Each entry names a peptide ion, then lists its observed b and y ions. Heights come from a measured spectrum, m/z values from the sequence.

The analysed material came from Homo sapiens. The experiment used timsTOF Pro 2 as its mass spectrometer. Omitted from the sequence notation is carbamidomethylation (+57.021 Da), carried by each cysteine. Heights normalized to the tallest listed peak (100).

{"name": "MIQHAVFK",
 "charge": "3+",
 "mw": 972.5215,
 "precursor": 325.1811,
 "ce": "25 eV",
 "Mz": [291.147,294.181,301.176,393.250,464.287,601.346,729.404],
 "ab": [38,37,100,51,38,20,16],
 "annotation": ["b5++","y2+","y5++","y3+","y4+","y5+","y6+"]}

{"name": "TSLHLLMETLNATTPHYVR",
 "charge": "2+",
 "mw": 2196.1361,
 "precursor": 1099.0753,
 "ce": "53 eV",
 "Mz": [439.230,552.314,796.439,873.458,1026.529,1058.538,1272.670],
 "ab": [76,91,14,100,30,60,74],
 "annotation": ["b4+","b5+","b7+","y7+","b9+","y9+","y11+"]}

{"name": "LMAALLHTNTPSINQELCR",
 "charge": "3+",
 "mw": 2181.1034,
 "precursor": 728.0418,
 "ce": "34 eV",
 "Mz": [245.132,316.169,335.150,387.206,410.193,448.234,466.735,500.290,558.777,577.276,582.316,613.374,705.335,750.433,785.376,803.424,819.378,841.918,898.460,932.462,933.978,969.497,1019.494,1035.017,1066.571,1116.547,1250.656,1363.740],
 "ab": [38,30,54,21,41,21,8,35,42,100,51,30,24,16,26,29,39,32,42,28,26,38,11,37,24,27,22,28],
 "annotation": ["b2+","b3+","y2+","b4+","y6++","y3+","y7++","b5+","y9++","y4+","b11++","b6+","y5+","b7+","y13++","b15++","y6+","y14++","y15++","y7+","y16++","y17++","y8+","y18++","b10+","y9+","b12+","b13+"]}

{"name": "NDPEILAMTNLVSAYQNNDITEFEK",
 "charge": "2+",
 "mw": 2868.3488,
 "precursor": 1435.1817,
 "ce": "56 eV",
 "Mz": [569.257,653.314,753.378,884.418,985.466,1237.570,1400.633,1471.670],
 "ab": [100,78,57,37,19,35,17,38],
 "annotation": ["b5+","y5+","b7+","b8+","b9+","y10+","y11+","y12+"]}